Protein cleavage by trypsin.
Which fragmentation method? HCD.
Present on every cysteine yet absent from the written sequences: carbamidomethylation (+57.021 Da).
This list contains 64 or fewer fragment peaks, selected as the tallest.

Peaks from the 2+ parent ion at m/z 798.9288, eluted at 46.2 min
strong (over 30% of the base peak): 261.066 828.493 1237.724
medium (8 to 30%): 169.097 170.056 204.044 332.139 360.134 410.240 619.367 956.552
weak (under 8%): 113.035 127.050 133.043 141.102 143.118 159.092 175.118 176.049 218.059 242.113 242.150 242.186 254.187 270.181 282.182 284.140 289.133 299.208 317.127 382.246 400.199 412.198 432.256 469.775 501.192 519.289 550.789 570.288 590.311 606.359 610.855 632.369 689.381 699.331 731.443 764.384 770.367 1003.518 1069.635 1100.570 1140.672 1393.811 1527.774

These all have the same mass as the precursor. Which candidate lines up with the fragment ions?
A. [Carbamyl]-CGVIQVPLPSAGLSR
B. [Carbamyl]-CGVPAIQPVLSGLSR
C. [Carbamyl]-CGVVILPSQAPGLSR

Answer: B

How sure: fairly high, 90%
Fragment assignments:
175.118,y1
432.256,y4
519.289,y5
632.369,y6
731.443,y7
828.493,y8
956.552,y9
1069.635,y10
1140.672,y11
1237.724,y12
619.367,y12 2+
1393.811,y14
204.044,b1
261.066,b2
360.134,b3
469.775,y9-H2O 2+
610.855,y12-NH3 2+
176.049,a1
332.139,a3
141.102,PA-CO internal
169.097,PA internal
242.150,IQ internal
282.182,PAI internal
410.240,PAIQ internal
606.359,PAIQPV internal
133.043,immonium C(cam)